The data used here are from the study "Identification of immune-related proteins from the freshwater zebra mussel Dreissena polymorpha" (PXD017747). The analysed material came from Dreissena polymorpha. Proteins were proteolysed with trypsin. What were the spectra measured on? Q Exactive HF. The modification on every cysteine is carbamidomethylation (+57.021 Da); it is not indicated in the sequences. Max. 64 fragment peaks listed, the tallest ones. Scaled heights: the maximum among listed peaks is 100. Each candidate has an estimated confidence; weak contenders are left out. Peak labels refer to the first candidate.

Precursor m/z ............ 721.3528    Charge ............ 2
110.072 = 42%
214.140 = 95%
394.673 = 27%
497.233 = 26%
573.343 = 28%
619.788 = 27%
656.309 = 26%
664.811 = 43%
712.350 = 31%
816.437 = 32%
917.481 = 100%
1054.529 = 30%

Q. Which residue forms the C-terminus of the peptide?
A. Lysine (K).

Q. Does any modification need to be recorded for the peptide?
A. The answer is no.

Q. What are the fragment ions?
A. y5 at 573.343, y7 at 816.437, y8 at 917.481, y9 at 1054.529, y12(2+) at 664.811, b11(2+) at 619.788, y12-17(2+) at 656.309, parent-18(2+) at 712.350, imm(H) at 110.072

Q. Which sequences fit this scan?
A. LGGCHTNEVNRGK - 99%

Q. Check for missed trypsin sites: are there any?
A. Yes, 1; the enzyme did not cut after R11.

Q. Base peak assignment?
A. Identity of m/z 917.481: y8 - the last 8 residues (TNEVNRGK), charge 1+.

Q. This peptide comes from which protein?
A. Uncharacterized protein (DPMN_147992, A0A9D4FAZ6), residues 102 to 114.

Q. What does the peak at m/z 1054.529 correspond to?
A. You are looking at y9 at m/z 1054.529, which corresponds to the last 9 residues (HTNEVNRGK), charge 1+.